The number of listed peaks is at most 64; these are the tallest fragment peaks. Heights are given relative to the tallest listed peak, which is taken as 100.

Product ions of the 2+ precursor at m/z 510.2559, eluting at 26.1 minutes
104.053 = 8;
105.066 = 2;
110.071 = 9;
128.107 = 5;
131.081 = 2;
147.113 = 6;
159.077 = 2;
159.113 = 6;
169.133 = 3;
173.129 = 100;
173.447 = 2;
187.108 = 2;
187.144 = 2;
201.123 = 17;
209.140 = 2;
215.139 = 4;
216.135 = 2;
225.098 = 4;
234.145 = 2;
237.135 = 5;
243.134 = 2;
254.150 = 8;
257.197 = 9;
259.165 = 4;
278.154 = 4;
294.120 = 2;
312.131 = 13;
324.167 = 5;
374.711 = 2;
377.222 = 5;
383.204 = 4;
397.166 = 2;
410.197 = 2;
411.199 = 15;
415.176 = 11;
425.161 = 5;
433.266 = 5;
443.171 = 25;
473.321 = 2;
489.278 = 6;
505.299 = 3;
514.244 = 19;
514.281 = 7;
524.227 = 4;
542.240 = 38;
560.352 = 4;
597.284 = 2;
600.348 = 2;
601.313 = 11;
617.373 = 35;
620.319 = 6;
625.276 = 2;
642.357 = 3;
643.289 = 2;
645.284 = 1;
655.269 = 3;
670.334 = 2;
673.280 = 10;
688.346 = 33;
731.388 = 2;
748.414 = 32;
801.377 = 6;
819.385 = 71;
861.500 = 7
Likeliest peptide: SIMSSHVMK (0.99)
Calculated monoisotopic mass: 1018.4940 Da; Error: +3.2 ppm; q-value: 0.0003; Protein match: Protein SON (SON, P18583); Position in protein: 1477-1485; Species: Homo sapiens; Measured neutral mass: 1018.497 Da; Residues the ladder does not order: S1-I2
Fragment annotation: 104.05 [imm(M)] | 110.07 [imm(H)] | 147.11 [y1] | 173.13 [a2] | 201.12 [b2] | 209.14 [HV-CO internal] | 225.10 [SH internal] | 237.14 [HV internal] | 278.15 [y2] | 294.12 [SSH-H2O internal] | 312.13 [SSH internal] | 324.17 [SHV internal] | 377.22 [y3] | 410.20 [y7^2] | 411.20 [SSHV internal] | 443.17 [MSSH internal] | 514.28 [y4] | 601.31 [y5] | 625.28 [b6-H2O] | 643.29 [b6] | 670.33 [y6-H2O] | 688.35 [y6] | 801.38 [y7-H2O] | 819.39 [y7]
Another precursor seems to contribute: GTLMGSGLRK (2+), giving 159.08 [b2] | 473.32 [y4] | 560.35 [y5] | 617.37 [y6] | 748.41 [y7] | 861.50 [y8]

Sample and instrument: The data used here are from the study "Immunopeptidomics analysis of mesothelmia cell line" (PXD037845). The sample analysed here came from Homo sapiens. The experiment did not involve protease digestion of the sample. Instrument = Orbitrap Fusion.